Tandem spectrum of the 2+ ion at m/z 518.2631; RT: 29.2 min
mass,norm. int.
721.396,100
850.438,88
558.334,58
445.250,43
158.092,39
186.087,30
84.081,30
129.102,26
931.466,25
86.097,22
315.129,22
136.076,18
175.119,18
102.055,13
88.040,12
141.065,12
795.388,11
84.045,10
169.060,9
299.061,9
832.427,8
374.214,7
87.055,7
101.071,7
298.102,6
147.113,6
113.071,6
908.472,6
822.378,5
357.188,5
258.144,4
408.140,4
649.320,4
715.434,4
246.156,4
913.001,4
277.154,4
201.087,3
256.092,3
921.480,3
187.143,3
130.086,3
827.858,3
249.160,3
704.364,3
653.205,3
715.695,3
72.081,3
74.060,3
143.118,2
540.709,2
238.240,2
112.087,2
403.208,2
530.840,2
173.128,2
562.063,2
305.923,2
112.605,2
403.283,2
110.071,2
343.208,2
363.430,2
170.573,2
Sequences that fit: {"NAEYLAQAR": "99%"}
Modifications: none
Formula: C44H70N14O15
Calculated mass: 1034.5145 Da
Precursor mass error: -2.8 ppm
Protein match: Putative sperm nuclear basic protein PL-I isoform PLIb (A0A3Q0KTJ0)
Taxon: Schistosoma mansoni
Stretches of unproven order: none
Fragment annotation: immonium E-H2O = 84.045; immonium L/I = 86.097; a1 = 87.055; immonium Q = 101.071; immonium E = 102.055; immonium R-NH3 = 112.087; immonium Y = 136.076; a2 = 158.092; b2-NH3 = 169.060; y1 = 175.119; b2 = 186.087; internal-AE = 201.087; y2 = 246.156; internal-YL-CO = 249.160; internal-YL = 277.154; b3-NH3 = 298.102; b3 = 315.129; y3-NH3 = 357.188; y3 = 374.214; y4 = 445.250; y5 = 558.334; y6-NH3 = 704.364; y6 = 721.396; y7-H2O = 832.427; y7 = 850.438; y8 = 921.480

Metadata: The analysed material came from Schistosoma mansoni. Reanalysis of shotgun proteomics data from dissected esophageal fragments of adult Schistosoma mansoni worms, aimed at characterising esophageal gland proteins (such as MEG proteins) as potential vaccine antigens. The original design compared esophageal fragments with the posterior male body as a reference proteome. Experimental condition: material: esophageal fragment of adult worm; time: adult, 45 days after mouse infection. Digestion enzyme: trypsin. Recorded on Q Exactive HF.